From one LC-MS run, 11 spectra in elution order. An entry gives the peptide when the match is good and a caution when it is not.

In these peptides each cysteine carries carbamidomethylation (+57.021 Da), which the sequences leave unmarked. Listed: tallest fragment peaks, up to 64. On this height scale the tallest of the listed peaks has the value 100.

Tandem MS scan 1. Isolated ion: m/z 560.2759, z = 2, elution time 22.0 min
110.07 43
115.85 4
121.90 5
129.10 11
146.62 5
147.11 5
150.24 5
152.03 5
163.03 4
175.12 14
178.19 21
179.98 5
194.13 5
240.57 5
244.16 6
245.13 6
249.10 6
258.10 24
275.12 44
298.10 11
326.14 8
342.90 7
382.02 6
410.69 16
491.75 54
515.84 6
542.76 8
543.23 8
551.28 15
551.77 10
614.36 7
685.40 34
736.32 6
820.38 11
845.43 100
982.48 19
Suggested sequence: HHCAAITPGR [0.99]
Calculated monoisotopic mass: 1118.5403 Da
Intensity explained: 62%
Protein: Golgi apparatus protein 1 (GLG1, Q92896)
Organism: Homo sapiens
Stretches of unproven order: A5-G9
Identified fragments: y1 +R (175.12); y6 (614.36); y7 +A (685.40); y8 +C (845.43); y9 +H (982.48); y9²⁺ (491.75); b2 +HH (275.12); precursor-H2O²⁺ (551.28); precursor-NH3²⁺ (551.77); immonium H (110.07)

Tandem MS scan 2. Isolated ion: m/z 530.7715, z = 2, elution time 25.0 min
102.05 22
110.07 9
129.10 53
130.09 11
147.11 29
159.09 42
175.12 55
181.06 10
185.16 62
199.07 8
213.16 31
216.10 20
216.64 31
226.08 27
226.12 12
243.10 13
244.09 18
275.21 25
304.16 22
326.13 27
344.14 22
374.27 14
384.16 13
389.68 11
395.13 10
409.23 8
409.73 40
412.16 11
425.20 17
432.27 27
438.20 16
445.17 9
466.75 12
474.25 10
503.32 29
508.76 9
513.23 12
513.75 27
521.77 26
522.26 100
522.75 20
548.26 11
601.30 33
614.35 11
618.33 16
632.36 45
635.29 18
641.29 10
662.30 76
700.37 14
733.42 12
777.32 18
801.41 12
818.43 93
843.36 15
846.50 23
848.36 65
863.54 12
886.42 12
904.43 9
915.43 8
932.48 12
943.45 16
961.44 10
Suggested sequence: [+42.0106]-AETVADTRR [0.99]
Calculated monoisotopic mass: 1059.5309 Da
Intensity explained: 29%
Protein: Sorting nexin-3 (SNX3, O60493)
Organism: Homo sapiens
Stretches of unproven order: A5-D6, T7-R8
Identified fragments: y1 +R (175.12); y3 +TR (432.27); y5 +AD (618.33); y7²⁺ +TV (409.73); y8²⁺ +E (474.25); b2 +[+42.0106]-AE (243.10); b3 +T (344.14); b8 (886.42); y5-NH3 (601.30); y6-NH3 (700.37); y7-NH3 (801.41); b3-H2O (326.13); b4-H2O (425.20); precursor-H2O²⁺ (521.77); precursor-NH3²⁺ (522.26); immonium E (102.05)
Looks chimeric with: ENWEEVKK (2+, m/z 531.27): y1 (147.11); b2 (244.09); y2 (275.21); y3 (374.27); y4 (503.32); y5 (632.36); y7 (932.48)

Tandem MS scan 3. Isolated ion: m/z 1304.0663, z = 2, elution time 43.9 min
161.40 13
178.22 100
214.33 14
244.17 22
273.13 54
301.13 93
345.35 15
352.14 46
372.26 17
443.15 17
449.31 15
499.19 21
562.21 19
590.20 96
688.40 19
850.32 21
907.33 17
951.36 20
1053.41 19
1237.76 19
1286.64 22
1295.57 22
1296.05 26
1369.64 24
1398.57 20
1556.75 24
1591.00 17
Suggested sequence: HYCEPYTTWCQETYSQTKPK [0.90]
Calculated monoisotopic mass: 2606.1206 Da
Intensity explained: 47%
Protein: MICOS complex subunit MIC26 (APOO, Q9BUR5)
Organism: Homo sapiens
Stretches of unproven order: H1-Y2, C3-E4, P5-Y6, T7-W9, C10-Y14, S15-T17, P19-K20
Identified fragments: y2 +PK (244.17); y3 +K (372.26); y6 +SQT (688.40); y11 (1369.64); b2 +HY (301.13); b4 +CE (590.20); b6 +PY (850.32); b3-H2O (443.15); a2 (273.13); a4 (562.21)

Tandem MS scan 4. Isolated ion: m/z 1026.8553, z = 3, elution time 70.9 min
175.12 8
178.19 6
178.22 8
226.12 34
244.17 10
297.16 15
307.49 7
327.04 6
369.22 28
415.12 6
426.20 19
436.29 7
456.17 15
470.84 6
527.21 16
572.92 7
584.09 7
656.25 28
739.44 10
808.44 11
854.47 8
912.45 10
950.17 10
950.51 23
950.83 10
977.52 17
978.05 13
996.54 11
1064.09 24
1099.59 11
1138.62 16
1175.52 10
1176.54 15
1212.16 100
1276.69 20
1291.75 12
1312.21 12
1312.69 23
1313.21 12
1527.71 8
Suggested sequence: DDPQAEPQAPGRPTAPGLAAAAAADKLEPPR [0.90]
Calculated monoisotopic mass: 3077.5530 Da
Intensity explained: 64%
Protein: Protein FAM8A1 (FAM8A1, Q9UBU6)
Organism: Homo sapiens
Stretches of unproven order: P3-Q4, P7-Q8, P10-A20, K26-E28
Identified fragments: y1 +R (175.12); y3 +PP (369.22); y6 +KLE (739.44); y7 +D (854.47); y9 +AA (996.54); y11 +AA (1138.62); y22²⁺ (1064.09); y23²⁺ +A (1099.59); y25²⁺ +PQ (1212.16); y26²⁺ +E (1276.69); y27²⁺ +A (1312.21); y29³⁺ +PQ (950.17); b4 (456.17); b5 +A (527.21); b6 +E (656.25); y20-H2O²⁺ (978.05); internal-PQ (226.12); internal-PQA (297.16); internal-PQAE (426.20)

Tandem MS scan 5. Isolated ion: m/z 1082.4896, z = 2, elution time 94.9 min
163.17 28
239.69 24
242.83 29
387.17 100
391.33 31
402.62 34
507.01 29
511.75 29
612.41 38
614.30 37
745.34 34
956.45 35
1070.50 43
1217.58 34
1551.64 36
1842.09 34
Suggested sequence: [-17.0265]-QQFLNMTTFDHQNSENVK [0.90]
Calculated monoisotopic mass: 2162.9691 Da
Intensity explained: 42%
Protein: Afadin- and alpha-actinin-binding protein (SSX2IP, Q9Y2D8)
Organism: Homo sapiens
Stretches of unproven order: Q1-F3, L4-N5, D10-K18
Identified fragments: y9 (1070.50); y10 +F (1217.58); b3 +[-17.0265]-QQF (387.17); b5 +LN (614.30); b6 +M (745.34)

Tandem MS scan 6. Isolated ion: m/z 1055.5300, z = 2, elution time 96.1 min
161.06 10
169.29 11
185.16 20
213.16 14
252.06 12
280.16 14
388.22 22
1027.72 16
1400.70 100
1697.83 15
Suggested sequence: LVHFMQVAKMQSDREYK [0.60]; or something unlisted [0.40]
Identified fragments: b2 +LV (213.16); b12 (1400.70); a2 (185.16)

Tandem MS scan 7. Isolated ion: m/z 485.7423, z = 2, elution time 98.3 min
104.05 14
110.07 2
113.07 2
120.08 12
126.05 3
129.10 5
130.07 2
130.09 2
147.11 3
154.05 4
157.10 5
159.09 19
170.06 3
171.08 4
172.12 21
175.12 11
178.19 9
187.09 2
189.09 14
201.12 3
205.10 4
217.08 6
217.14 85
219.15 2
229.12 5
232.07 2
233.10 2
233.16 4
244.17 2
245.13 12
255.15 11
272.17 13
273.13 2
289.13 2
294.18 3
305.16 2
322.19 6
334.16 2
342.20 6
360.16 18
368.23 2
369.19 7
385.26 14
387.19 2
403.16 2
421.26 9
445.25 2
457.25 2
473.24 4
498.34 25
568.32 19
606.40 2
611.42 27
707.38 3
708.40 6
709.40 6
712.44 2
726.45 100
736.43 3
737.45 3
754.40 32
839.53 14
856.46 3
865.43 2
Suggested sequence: SEWFVFR [0.99]
Calculated monoisotopic mass: 969.4709 Da
Intensity explained: 23%
Protein: Serine/threonine-protein kinase Sgk3 (SGK3, Q96BR1)
Organism: Homo sapiens
Stretches of unproven order: S1-E2
Identified fragments: y1 +R (175.12); y2 +F (322.19); y3 +V (421.26); y4 +F (568.32); y5 +W (754.40); b2 +SE (217.08); b3 +W (403.16); y2-NH3 (305.16); y5-NH3²⁺ (369.19); y6-H2O (865.43); a2 (189.09); immonium F (120.08); immonium W (159.09)
Looks chimeric with: MIDLIIPR (2+, m/z 485.79): b2 (245.13); y2 (272.17); b3 (360.16); y3 (385.26); b4 (473.24); y4 (498.34); y5 (611.42); y6 (726.45); y7 (839.53)

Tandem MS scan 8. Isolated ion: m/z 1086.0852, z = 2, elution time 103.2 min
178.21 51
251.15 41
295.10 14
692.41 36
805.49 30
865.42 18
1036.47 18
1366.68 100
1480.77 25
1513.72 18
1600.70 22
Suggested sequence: LHSLQLLPIYQTGSLTSDGK [0.60]; or something unlisted [0.40]
Identified fragments: y9 (865.42); y13 (1366.68); b2 +LH (251.15); b6 (692.41); b7 +L (805.49)

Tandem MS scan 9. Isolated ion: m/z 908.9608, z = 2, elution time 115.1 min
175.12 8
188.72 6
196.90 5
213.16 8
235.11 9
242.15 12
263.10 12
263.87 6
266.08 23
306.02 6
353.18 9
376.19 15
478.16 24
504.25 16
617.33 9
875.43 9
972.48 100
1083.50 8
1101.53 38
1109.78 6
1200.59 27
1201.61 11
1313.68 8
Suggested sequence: DFLQLVEPGGGGSANSLR [0.90]
Calculated monoisotopic mass: 1815.9115 Da
Intensity explained: 72%
Protein: Semaphorin-3B (SEMA3B, Q13214)
Organism: Homo sapiens
Stretches of unproven order: D1-F2, G9-L17
Identified fragments: y1 +R (175.12); y10 (875.43); y11 +P (972.48); y12 +E (1101.53); y13 +V (1200.59); y14 +L (1313.68); b2 +DF (263.10); b3 +L (376.19); b4 +Q (504.25); b5 +L (617.33); a2 (235.11); internal-LV (213.16); internal-LQ (242.15)

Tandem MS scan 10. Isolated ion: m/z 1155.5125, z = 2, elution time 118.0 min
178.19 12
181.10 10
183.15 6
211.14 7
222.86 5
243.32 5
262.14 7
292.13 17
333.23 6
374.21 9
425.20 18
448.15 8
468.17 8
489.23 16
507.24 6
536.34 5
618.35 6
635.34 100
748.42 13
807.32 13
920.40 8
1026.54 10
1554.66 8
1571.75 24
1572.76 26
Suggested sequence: YQTDCAPNNGYFMIPLYDK [0.90]
Calculated monoisotopic mass: 2309.0133 Da
Intensity explained: 74%
Stretches of unproven order: Y1-Q2, T3-A6, P7-Y11, F12-M13, P15-L16, D18-K19
Identified fragments: y2 +DK (262.14); y3 +Y (425.20); y5 +PL (635.34); y6 +I (748.42); y8 +FM (1026.54); y13 (1571.75); b2 +YQ (292.13); internal-IP-CO (183.15); internal-IP (211.14); internal-PLY (374.21); internal-TDCA (448.15); internal-PLYD (489.23); y13 iso1 (1572.76)

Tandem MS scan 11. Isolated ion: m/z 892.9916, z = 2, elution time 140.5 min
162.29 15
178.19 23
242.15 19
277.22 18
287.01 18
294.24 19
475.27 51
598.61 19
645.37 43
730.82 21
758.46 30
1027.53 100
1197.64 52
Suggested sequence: [-17.0265]-QILHLGLPWGNVAVER [0.90]
Calculated monoisotopic mass: 1783.9733 Da
Intensity explained: 65%
Protein: Bridge-like lipid transfer protein family member 2 (BLTP2, Q14667)
Organism: Homo sapiens
Stretches of unproven order: Q1-H4, P8-R16
Identified fragments: y9 (1027.53); y11 +GL (1197.64); b4 (475.27); b6 +LG (645.37); b7 +L (758.46)

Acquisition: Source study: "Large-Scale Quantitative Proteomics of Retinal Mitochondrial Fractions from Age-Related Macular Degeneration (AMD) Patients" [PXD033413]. Source species: Homo sapiens. Conditions of this sample: material: retinal pigment epithelium, organelle-enriched fraction; clinical group: no AMD (Minnesota Grading System stage 1). Protein digestion was performed with trypsin. Spectra were acquired on Orbitrap Fusion Lumos.